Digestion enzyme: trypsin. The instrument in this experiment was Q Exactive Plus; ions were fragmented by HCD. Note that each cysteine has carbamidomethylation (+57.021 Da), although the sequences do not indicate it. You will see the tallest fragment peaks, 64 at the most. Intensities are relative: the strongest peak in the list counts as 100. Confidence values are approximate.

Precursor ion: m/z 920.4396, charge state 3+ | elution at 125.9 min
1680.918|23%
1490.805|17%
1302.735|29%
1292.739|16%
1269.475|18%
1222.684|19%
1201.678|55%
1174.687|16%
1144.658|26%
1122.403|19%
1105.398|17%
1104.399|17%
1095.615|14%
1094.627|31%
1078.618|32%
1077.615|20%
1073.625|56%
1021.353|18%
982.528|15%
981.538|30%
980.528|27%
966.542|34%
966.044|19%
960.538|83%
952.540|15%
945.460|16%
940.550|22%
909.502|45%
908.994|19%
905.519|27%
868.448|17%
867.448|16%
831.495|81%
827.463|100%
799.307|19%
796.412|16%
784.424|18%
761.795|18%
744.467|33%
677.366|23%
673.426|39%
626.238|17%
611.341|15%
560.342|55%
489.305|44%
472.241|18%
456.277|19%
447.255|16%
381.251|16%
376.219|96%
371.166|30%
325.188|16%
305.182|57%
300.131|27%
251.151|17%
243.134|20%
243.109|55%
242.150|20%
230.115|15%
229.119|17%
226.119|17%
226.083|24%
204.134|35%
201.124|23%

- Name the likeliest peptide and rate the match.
    NQGACGSCWTFSTTGALESAIAIATGK | very strong

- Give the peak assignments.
  204.134 (y2), 226.083 (b2-NH3), 230.115 (int TGA), 242.150 (int GAL), 243.109 (b2), 243.134 (int LE), 300.131 (b3), 305.182 (y3), 371.166 (b4), 376.219 (y4), 489.305 (y5), 560.342 (y6), 673.426 (y7), 744.467 (y8), 831.495 (y9), 960.538 (y10), 1021.353 (b9), 1073.625 (y11), 1104.399 (b10-H2O), 1105.398 (b10-H2O 13C), 1122.403 (b10), 1144.658 (y12), 1201.678 (y13), 1269.475 (b11), 1302.735 (y14), 1490.805 (y16)

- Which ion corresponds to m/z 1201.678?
  m/z: 1201.678 | Ion: y13 | Description: the last 13 residues (GALESAIAIATGK), charge 1+